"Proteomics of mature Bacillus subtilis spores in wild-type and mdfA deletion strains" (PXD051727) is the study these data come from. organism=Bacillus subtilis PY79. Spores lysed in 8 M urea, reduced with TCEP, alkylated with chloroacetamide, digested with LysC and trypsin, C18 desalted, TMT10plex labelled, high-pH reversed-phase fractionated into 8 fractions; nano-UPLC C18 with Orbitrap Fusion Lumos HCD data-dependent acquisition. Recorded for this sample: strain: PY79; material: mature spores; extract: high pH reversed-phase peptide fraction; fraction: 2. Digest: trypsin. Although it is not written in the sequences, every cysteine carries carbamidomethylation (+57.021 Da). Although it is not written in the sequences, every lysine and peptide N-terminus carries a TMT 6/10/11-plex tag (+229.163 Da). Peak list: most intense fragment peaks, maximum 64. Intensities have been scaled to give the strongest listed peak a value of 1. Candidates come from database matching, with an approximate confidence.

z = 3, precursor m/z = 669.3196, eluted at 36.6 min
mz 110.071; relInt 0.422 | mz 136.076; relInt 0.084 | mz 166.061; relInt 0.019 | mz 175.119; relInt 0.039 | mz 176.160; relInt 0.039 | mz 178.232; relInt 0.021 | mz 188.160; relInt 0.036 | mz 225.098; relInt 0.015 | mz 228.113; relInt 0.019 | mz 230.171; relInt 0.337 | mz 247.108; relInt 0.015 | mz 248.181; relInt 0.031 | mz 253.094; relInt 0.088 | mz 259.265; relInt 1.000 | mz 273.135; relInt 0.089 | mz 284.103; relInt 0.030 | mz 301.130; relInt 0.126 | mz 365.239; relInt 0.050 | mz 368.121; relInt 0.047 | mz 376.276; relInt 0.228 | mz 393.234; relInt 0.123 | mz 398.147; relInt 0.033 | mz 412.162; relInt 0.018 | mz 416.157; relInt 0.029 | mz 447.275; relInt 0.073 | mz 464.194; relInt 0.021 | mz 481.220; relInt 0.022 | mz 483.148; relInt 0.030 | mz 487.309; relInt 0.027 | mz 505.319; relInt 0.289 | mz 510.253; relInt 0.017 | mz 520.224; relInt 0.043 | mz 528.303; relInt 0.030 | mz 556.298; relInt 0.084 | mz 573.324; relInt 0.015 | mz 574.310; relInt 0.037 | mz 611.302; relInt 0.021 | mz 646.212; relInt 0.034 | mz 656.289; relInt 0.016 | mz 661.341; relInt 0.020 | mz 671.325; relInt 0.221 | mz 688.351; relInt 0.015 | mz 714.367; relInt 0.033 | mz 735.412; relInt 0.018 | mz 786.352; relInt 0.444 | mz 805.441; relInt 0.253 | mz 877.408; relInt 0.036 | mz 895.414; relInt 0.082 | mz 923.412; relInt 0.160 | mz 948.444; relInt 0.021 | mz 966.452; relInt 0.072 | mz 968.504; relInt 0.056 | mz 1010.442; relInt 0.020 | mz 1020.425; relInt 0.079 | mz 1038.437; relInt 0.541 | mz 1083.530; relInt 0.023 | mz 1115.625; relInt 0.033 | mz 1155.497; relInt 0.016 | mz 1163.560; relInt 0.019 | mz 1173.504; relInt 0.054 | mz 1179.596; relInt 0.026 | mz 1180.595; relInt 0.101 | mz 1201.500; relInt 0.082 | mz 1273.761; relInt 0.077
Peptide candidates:
#1 YYDDHDYHYEK, very likely
PTMs: only the fixed ones
Molecular formula: C87[13C]8H126N18[15N]2O28
Theoretical neutral mass: 2004.9260 Da
Cleavages seen: 9 of 10
Protein: Uncharacterized protein YnzH (ynzH, O31802)
Protein positions: 56-66
Taxon: Bacillus subtilis
Order not shown by the fragments: H8-Y9
Assignments:
| m/z | ion |
|---|---|
| 376.28 | y1 +K |
| 505.32 | y2 +E |
| 805.44 | y4 +HY |
| 968.50 | y5 +Y |
| 1083.53 | y6 +D |
| 393.23 | b1 +Y |
| 556.30 | b2 +Y |
| 671.33 | b3 +D |
| 786.35 | b4 +D |
| 923.41 | b5 +H |
| 1038.44 | b6 +D |
| 1201.50 | b7 +Y |
| 487.31 | y2-H2O |
| 1020.43 | b6-H2O |
| 365.24 | a1 |
| 528.30 | a2 |
| 895.41 | a5 |
| 1010.44 | a6 |
| 1173.50 | a7 |
| 225.10 | int(DH-CO) |
| 253.09 | int(DH) |
| 273.14 | int(YH-CO) |
| 301.13 | int(YH) |
| 368.12 | int(DDH) |
| 416.16 | int(HDY) |
| 464.19 | int(YHY) |
| 483.15 | int(DDHD) |
| 110.07 | imm. H |
| 136.08 | imm. Y |
| 230.17 | cleaved tag |